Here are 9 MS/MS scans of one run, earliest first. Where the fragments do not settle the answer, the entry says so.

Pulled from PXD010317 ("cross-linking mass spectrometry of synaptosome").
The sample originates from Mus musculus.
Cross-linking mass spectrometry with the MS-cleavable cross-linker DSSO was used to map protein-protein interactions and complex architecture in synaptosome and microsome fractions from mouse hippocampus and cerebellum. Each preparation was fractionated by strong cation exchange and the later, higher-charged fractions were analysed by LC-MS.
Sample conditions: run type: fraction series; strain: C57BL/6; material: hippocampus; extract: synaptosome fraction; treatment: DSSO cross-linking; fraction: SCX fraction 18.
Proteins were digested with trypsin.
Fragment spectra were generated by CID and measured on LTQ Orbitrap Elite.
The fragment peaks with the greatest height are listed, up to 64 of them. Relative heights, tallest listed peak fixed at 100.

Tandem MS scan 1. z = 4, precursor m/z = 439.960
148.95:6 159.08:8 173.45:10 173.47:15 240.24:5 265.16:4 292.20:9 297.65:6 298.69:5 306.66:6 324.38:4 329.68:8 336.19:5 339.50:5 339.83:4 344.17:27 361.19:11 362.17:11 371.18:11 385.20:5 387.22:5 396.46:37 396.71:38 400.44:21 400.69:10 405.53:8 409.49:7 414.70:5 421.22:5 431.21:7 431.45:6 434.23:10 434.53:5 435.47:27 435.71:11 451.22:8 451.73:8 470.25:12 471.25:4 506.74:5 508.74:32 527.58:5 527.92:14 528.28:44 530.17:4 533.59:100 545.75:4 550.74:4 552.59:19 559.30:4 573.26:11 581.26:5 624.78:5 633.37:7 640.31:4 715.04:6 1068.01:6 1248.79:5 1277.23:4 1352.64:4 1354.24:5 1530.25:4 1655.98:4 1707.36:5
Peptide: TGPREAEN(deam)NEEPTRR (90%); alternatively TGPREAENN(deam)EEPTRR (10%)
The site of the modification is ambiguous.
What each peak is for the leading candidate:
148.95 6 ?
159.08 8 b2
173.45 10 ?
173.47 15 ?
240.24 5 ?
265.16 4 y4(2+)
292.20 9 ?
297.65 6 b6-18(2+)
298.69 5 ?
306.66 6 b6(2+)
324.38 4 ?
329.68 8 y5(2+)
336.19 5 ?
339.50 5 y8(3+)
339.83 4 ?
344.17 27 ?
361.19 11 ?
362.17 11 b7-18(2+)
371.18 11 b7(2+)
385.20 5 y6-18(2+)
387.22 5 ?
396.46 37 ?
396.71 38 ?
400.44 21 y13(4+)
400.69 10 y13(4+)+i
405.53 8 ?
409.49 7 ?
414.70 5 y14(4+)
421.22 5 ?
431.21 7 ?
431.45 6 ?
434.23 10 ?
434.53 5 ?
435.47 27 ?
435.71 11 ?
451.22 8 y7(2+)
451.73 8 y7(2+)+i
470.25 12 ?
471.25 4 ?
506.74 5 ?
508.74 32 y8(2+)
527.58 5 ?
527.92 14 ?
528.28 44 ?
530.17 4 ?
533.59 100 y13(3+)
545.75 4 ?
550.74 4 ?
552.59 19 y14(3+)
559.30 4 ?
573.26 11 y9(2+)
581.26 5 ?
624.78 5 ?
633.37 7 ?
640.31 4 ?
715.04 6 ?
1068.01 6 ?
1248.79 5 ?
1277.23 4 ?
1352.64 4 ?
1354.24 5 ?
1530.25 4 ?
1655.98 4 ?
1707.36 5 ?

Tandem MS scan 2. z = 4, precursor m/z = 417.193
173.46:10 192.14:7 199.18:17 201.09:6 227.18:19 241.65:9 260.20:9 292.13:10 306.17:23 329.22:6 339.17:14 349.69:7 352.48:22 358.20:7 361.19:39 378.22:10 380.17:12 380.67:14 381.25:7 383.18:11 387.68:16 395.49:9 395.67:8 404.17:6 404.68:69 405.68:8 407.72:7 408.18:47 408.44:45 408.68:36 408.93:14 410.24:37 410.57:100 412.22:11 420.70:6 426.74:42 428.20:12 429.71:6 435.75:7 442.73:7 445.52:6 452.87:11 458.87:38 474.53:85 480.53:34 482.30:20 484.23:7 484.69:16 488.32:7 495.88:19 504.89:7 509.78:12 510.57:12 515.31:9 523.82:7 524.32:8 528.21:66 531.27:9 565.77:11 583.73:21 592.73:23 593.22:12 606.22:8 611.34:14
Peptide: LLSPAESC(cam)PM(ox)DHHR (45%)
What each peak is:
173.46 10 ?
192.14 7 ?
199.18 17 a2
201.09 6 ?
227.18 19 b2
241.65 9 ?
260.20 9 ?
292.13 10 ?
306.17 23 ?
329.22 6 ?
339.17 14 ?
349.69 7 ?
352.48 22 y8(3+)
358.20 7 ?
361.19 39 ?
378.22 10 ?
380.17 12 ?
380.67 14 ?
381.25 7 ?
383.18 11 ?
387.68 16 ?
395.49 9 y9(3+)
395.67 8 y6-18(2+)
404.17 6 ?
404.68 69 y6(2+)
405.68 8 ?
407.72 7 ?
408.18 47 ?
408.44 45 ?
408.68 36 ?
408.93 14 ?
410.24 37 ?
410.57 100 ?
412.22 11 ?
420.70 6 ?
426.74 42 ?
428.20 12 ?
429.71 6 ?
435.75 7 ?
442.73 7 ?
445.52 6 ?
452.87 11 ?
458.87 38 ?
474.53 85 ?
480.53 34 y12(3+)
482.30 20 b5
484.23 7 ?
484.69 16 y7(2+)
488.32 7 ?
495.88 19 ?
504.89 7 ?
509.78 12 ?
510.57 12 ?
515.31 9 ?
523.82 7 ?
524.32 8 ?
528.21 66 y8(2+)
531.27 9 ?
565.77 11 ?
583.73 21 y9-18(2+)
592.73 23 y9(2+)
593.22 12 ?
606.22 8 ?
611.34 14 b6

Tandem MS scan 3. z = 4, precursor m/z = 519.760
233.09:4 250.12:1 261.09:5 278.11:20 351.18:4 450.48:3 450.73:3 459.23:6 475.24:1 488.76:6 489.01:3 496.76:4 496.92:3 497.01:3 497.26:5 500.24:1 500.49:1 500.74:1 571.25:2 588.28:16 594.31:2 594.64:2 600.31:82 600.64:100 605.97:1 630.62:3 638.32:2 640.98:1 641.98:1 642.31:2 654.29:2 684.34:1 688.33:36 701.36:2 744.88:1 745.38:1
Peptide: YNPNVLPVQCTGKRDEDK (60%)
What each peak is:
233.09 4 ?
250.12 1 a2
261.09 5 b2-17
278.11 20 b2
351.18 4 ?
450.48 3 y16(4+)
450.73 3 y16(4+)+i
459.23 6 y12(3+)
475.24 1 ?
488.76 6 ?
489.01 3 ?
496.76 4 ?
496.92 3 y13(3+)
497.01 3 ?
497.26 5 y13(3+)+i
500.24 1 ?
500.49 1 ?
500.74 1 ?
571.25 2 b5-17
588.28 16 b5
594.31 2 ?
594.64 2 ?
600.31 82 y16(3+)
600.64 100 y16(3+)+i
605.97 1 ?
630.62 3 ?
638.32 2 y17(3+)
640.98 1 ?
641.98 1 ?
642.31 2 ?
654.29 2 ?
684.34 1 b6-17
688.33 36 y12(2+)
701.36 2 b6
744.88 1 y13(2+)
745.38 1 y13(2+)+i

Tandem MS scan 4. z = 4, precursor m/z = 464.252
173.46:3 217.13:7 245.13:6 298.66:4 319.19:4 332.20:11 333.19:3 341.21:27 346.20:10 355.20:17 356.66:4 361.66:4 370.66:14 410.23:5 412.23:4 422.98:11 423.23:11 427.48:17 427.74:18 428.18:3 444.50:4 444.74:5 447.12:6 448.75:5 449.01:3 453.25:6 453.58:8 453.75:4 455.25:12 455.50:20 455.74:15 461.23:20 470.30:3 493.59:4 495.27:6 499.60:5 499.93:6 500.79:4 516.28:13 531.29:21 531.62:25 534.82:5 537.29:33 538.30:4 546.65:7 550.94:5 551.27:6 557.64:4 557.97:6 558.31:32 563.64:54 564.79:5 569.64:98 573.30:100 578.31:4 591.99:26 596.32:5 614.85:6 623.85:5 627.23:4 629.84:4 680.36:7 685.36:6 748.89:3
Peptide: FPLHTINTVRVN(deam)GQEK (95%)
What each peak is:
173.46 3 ?
217.13 7 a2
245.13 6 b2
298.66 4 b5(2+)
319.19 4 ?
332.20 11 ?
333.19 3 ?
341.21 27 ?
346.20 10 b6-18(2+)
355.20 17 b6(2+)
356.66 4 ?
361.66 4 ?
370.66 14 ?
410.23 5 ?
412.23 4 b7(2+)
422.98 11 ?
423.23 11 ?
427.48 17 y15(4+)
427.74 18 y15(4+)+i
428.18 3 ?
444.50 4 ?
444.74 5 ?
447.12 6 ?
448.75 5 ?
449.01 3 ?
453.25 6 ?
453.58 8 ?
453.75 4 b8-18(2+)
455.25 12 ?
455.50 20 ?
455.74 15 ?
461.23 20 y4
470.30 3 ?
493.59 4 ?
495.27 6 b4
499.60 5 y13(3+)
499.93 6 y13(3+)+i
500.79 4 ?
516.28 13 y9(2+)
531.29 21 ?
531.62 25 ?
534.82 5 ?
537.29 33 y14(3+)
538.30 4 ?
546.65 7 ?
550.94 5 ?
551.27 6 ?
557.64 4 ?
557.97 6 ?
558.31 32 ?
563.64 54 ?
564.79 5 y10-17(2+)
569.64 98 y15(3+)
573.30 100 y10(2+)
578.31 4 b5-18
591.99 26 ?
596.32 5 b5
614.85 6 ?
623.85 5 ?
627.23 4 ?
629.84 4 y11(2+)
680.36 7 y12(2+)
685.36 6 ?
748.89 3 y13(2+)

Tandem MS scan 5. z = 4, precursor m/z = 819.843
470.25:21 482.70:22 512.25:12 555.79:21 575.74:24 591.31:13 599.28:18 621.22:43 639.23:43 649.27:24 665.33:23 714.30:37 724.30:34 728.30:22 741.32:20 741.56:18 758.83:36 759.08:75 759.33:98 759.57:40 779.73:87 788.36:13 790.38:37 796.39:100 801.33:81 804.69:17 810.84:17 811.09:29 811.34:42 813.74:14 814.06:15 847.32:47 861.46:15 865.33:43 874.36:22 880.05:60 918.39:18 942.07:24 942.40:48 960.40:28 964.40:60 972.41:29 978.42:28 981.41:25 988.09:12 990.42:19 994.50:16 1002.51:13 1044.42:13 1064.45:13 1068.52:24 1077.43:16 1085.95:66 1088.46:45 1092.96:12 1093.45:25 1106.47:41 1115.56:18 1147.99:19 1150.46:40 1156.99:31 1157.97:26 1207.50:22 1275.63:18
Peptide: EDAHADPEIQPMKEDDGTFGEYSDAEDHK (99%)
What each peak is:
470.25 21 ?
482.70 22 y8(2+)
512.25 12 ?
555.79 21 ?
575.74 24 y10(2+)
591.31 13 ?
599.28 18 y5
621.22 43 b6-18
639.23 43 b6
649.27 24 y11(2+)
665.33 23 ?
714.30 37 y6
724.30 34 y19(3+)
728.30 22 y13(2+)
741.32 20 ?
741.56 18 ?
758.83 36 y27(4+)
759.08 75 y27(4+)+i
759.33 98 y27(4+)+2i
759.57 40 y27(4+)+3i
779.73 87 ?
788.36 13 ?
790.38 37 ?
796.39 100 ?
801.33 81 y7
804.69 17 y21(3+)
810.84 17 ?
811.09 29 ?
811.34 42 ?
813.74 14 ?
814.06 15 ?
847.32 47 b8-18
861.46 15 ?
865.33 43 b8
874.36 22 ?
880.05 60 y23(3+)
918.39 18 y24(3+)
942.07 24 y25(3+)
942.40 48 y25(3+)+i
960.40 28 b9-18
964.40 60 y8
972.41 29 ?
978.42 28 b9
981.41 25 b18-18(2+)
988.09 12 ?
990.42 19 b18(2+)
994.50 16 ?
1002.51 13 ?
1044.42 13 ?
1064.45 13 ?
1068.52 24 ?
1077.43 16 y19-17(2+)
1085.95 66 y19(2+)
1088.46 45 b10-18
1092.96 12 ?
1093.45 25 y9
1106.47 41 b10
1115.56 18 ?
1147.99 19 b21-18(2+)
1150.46 40 y10
1156.99 31 b21(2+)
1157.97 26 ?
1207.50 22 ?
1275.63 18 ?

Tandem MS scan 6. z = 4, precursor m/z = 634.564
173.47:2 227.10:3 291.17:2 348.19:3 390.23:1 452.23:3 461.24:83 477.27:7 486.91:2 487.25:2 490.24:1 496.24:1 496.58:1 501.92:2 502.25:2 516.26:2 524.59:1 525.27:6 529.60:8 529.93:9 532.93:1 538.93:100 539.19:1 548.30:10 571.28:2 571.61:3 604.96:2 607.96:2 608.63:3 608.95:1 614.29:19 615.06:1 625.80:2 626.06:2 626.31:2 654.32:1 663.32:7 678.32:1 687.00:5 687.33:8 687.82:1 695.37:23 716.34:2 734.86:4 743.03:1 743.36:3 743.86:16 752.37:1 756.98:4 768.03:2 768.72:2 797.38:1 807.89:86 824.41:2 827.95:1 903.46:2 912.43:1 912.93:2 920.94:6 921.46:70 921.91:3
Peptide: no reliable match

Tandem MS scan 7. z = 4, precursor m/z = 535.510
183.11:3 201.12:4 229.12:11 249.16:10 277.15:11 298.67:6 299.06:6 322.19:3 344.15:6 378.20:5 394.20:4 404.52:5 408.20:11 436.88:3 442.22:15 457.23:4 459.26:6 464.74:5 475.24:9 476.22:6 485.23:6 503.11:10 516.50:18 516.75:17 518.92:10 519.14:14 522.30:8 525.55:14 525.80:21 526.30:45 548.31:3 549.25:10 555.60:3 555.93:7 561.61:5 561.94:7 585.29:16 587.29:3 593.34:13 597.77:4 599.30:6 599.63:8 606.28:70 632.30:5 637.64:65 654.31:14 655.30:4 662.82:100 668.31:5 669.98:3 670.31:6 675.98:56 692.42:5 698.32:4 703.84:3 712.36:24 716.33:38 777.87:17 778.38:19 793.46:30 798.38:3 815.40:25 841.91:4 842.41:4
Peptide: IDDLQMVLNQT(fo)EDHRQR (85%)
What each peak is:
183.11 3 ?
201.12 4 a2
229.12 11 b2
249.16 10 ?
277.15 11 ?
298.67 6 y4(2+)
299.06 6 ?
322.19 3 ?
344.15 6 b3
378.20 5 ?
394.20 4 ?
404.52 5 y9(3+)
408.20 11 ?
436.88 3 ?
442.22 15 y10(3+)
457.23 4 b4
459.26 6 ?
464.74 5 ?
475.24 9 y11(3+)
476.22 6 y7-18(2+)
485.23 6 y7(2+)
503.11 10 ?
516.50 18 ?
516.75 17 ?
518.92 10 y12(3+)
519.14 14 ?
522.30 8 ?
525.55 14 ?
525.80 21 ?
526.30 45 ?
548.31 3 ?
549.25 10 ?
555.60 3 ?
555.93 7 ?
561.61 5 y13(3+)
561.94 7 y13(3+)+i
585.29 16 b5
587.29 3 ?
593.34 13 ?
597.77 4 y9-17(2+)
599.30 6 y14(3+)
599.63 8 y14(3+)+i
606.28 70 y9(2+)
632.30 5 ?
637.64 65 y15(3+)
654.31 14 y10-17(2+)
655.30 4 ?
662.82 100 y10(2+)
668.31 5 ?
669.98 3 ?
670.31 6 ?
675.98 56 y16(3+)
692.42 5 ?
698.32 4 b6-18
703.84 3 y11-17(2+)
712.36 24 y11(2+)
716.33 38 b6
777.87 17 y12(2+)
778.38 19 y12(2+)+i
793.46 30 ?
798.38 3 b7-17
815.40 25 b7
841.91 4 y13(2+)
842.41 4 y13(2+)+i

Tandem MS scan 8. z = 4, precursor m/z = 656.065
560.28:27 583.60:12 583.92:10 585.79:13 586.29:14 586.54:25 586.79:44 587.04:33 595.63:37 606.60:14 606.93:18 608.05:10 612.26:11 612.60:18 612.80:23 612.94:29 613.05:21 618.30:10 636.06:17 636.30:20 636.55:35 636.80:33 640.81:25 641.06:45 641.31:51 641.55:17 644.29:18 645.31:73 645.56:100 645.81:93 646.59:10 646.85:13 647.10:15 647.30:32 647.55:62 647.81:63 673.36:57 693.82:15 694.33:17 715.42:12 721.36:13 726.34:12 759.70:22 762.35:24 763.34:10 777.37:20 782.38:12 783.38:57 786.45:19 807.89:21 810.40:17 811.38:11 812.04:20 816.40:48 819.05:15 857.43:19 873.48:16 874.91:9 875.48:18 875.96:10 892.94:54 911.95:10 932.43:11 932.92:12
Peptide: (carb)-MVADHLQFLHSEC(cam)HSIIQQER (75%)
What each peak is:
560.28 27 y4
583.60 12 b14(3+)
583.92 10 ?
585.79 13 y9(2+)
586.29 14 y9(2+)+i
586.54 25 ?
586.79 44 ?
587.04 33 ?
595.63 37 ?
606.60 14 ?
606.93 18 ?
608.05 10 ?
612.26 11 ?
612.60 18 b15(3+)
612.80 23 ?
612.94 29 b15(3+)+i
613.05 21 ?
618.30 10 b10(2+)
636.06 17 ?
636.30 20 ?
636.55 35 ?
636.80 33 ?
640.81 25 ?
641.06 45 ?
641.31 51 y10-18(2+)
641.55 17 ?
644.29 18 ?
645.31 73 ?
645.56 100 ?
645.81 93 ?
646.59 10 ?
646.85 13 ?
647.10 15 ?
647.30 32 ?
647.55 62 ?
647.81 63 ?
673.36 57 y5
693.82 15 y11(2+)
694.33 17 y11(2+)+i
715.42 12 ?
721.36 13 y17(3+)
726.34 12 b12(2+)
759.70 22 y18(3+)
762.35 24 y12(2+)
763.34 10 ?
777.37 20 ?
782.38 12 ?
783.38 57 y19(3+)
786.45 19 y6
807.89 21 ?
810.40 17 ?
811.38 11 ?
812.04 20 ?
816.40 48 y20(3+)
819.05 15 ?
857.43 19 ?
873.48 16 y7
874.91 9 ?
875.48 18 ?
875.96 10 ?
892.94 54 ?
911.95 10 ?
932.43 11 ?
932.92 12 ?

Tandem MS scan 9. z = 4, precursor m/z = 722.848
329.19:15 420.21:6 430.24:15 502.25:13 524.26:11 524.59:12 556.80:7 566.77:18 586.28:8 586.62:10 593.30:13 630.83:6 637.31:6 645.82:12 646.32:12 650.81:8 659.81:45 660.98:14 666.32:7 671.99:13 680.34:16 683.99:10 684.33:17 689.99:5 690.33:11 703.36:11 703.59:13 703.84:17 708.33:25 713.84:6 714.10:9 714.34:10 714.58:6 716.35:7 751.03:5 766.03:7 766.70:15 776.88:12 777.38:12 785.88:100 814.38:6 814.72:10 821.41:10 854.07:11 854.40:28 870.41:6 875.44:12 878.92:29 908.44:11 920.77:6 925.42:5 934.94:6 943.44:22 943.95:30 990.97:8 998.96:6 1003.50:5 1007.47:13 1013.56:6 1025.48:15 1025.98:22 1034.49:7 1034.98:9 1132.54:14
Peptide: AAHFFSTLQEWPQTHQASIS(fo)YTGPR (85%)
What each peak is:
329.19 15 y3
420.21 6 ?
430.24 15 y4
502.25 13 b9(2+)
524.26 11 y14(3+)
524.59 12 y14(3+)+i
556.80 7 ?
566.77 18 b10(2+)
586.28 8 y15(3+)
586.62 10 y15(3+)+i
593.30 13 y5
630.83 6 ?
637.31 6 b16(3+)
645.82 12 ?
646.32 12 ?
650.81 8 b11-18(2+)
659.81 45 b11(2+)
660.98 14 b17(3+)
666.32 7 ?
671.99 13 y17(3+)
680.34 16 ?
683.99 10 ?
684.33 17 ?
689.99 5 b18(3+)
690.33 11 b18(3+)+i
703.36 11 ?
703.59 13 ?
703.84 17 ?
708.33 25 y6
713.84 6 ?
714.10 9 ?
714.34 10 ?
714.58 6 ?
716.35 7 ?
751.03 5 ?
766.03 7 b20(3+)
766.70 15 ?
776.88 12 y14-18(2+)
777.38 12 y14-18(2+)+i
785.88 100 y14(2+)
814.38 6 b14-17(2+)
814.72 10 ?
821.41 10 y7
854.07 11 b22(3+)
854.40 28 b22(3+)+i
870.41 6 y22(3+)
875.44 12 b8
878.92 29 y15(2+)
908.44 11 y8
920.77 6 ?
925.42 5 ?
934.94 6 y16-17(2+)
943.44 22 y16(2+)
943.95 30 y16(2+)+i
990.97 8 b17(2+)
998.96 6 y17-17(2+)
1003.50 5 b9
1007.47 13 y17(2+)
1013.56 6 ?
1025.48 15 b18-18(2+)
1025.98 22 b18-17(2+)
1034.49 7 b18(2+)
1034.98 9 ?
1132.54 14 b10